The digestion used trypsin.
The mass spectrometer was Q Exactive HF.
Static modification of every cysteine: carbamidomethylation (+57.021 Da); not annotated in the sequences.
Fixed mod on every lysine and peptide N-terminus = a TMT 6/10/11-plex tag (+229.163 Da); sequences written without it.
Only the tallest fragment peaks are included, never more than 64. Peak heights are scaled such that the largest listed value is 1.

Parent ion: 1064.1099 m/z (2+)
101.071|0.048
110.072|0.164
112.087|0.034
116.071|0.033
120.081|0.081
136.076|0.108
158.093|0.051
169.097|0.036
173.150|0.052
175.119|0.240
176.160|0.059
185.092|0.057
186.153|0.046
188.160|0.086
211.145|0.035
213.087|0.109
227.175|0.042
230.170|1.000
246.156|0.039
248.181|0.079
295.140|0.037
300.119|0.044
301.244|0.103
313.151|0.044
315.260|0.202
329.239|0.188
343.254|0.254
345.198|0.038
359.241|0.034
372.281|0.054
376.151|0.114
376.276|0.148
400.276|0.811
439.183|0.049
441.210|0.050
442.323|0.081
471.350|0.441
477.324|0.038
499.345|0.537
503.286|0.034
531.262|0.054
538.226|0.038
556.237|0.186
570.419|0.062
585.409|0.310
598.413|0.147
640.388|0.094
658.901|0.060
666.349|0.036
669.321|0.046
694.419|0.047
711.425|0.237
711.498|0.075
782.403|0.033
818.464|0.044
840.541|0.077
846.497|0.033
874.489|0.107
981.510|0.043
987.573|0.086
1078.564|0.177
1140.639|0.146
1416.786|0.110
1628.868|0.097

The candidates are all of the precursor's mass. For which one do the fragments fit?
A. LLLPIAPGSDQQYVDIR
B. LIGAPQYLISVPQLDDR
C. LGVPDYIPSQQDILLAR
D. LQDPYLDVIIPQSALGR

Pick C, LGVPDYIPSQQDILLAR.

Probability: 99%
Assignments:
| m/z | ion |
|---|---|
| 101.071 | Imm-Q |
| 112.087 | Imm-R-NH3 |
| 136.076 | Imm-Y |
| 158.093 | y1-NH3 |
| 175.119 | y1 |
| 185.092 | int PS |
| 211.145 | int IP |
| 213.087 | int PD |
| 227.175 | int IL |
| 230.170 | whole tag |
| 246.156 | y2 |
| 295.140 | int PSQ-H2O |
| 313.151 | int PSQ |
| 315.260 | a1 |
| 343.254 | b1 |
| 359.241 | y3 |
| 372.281 | a2 |
| 376.151 | int PDY |
| 400.276 | b2 |
| 441.210 | int PSQQ |
| 471.350 | a3 |
| 499.345 | b3 |
| 556.237 | int PSQQD |
| 585.409 | y5 |
| 669.321 | int PSQQDI |
| 711.425 | b5 |
| 846.497 | a6 |
| 874.489 | b6 |
| 987.573 | b7 |
| 1140.639 | y10 |
| 1416.786 | y12 |
| 1628.868 | y14 |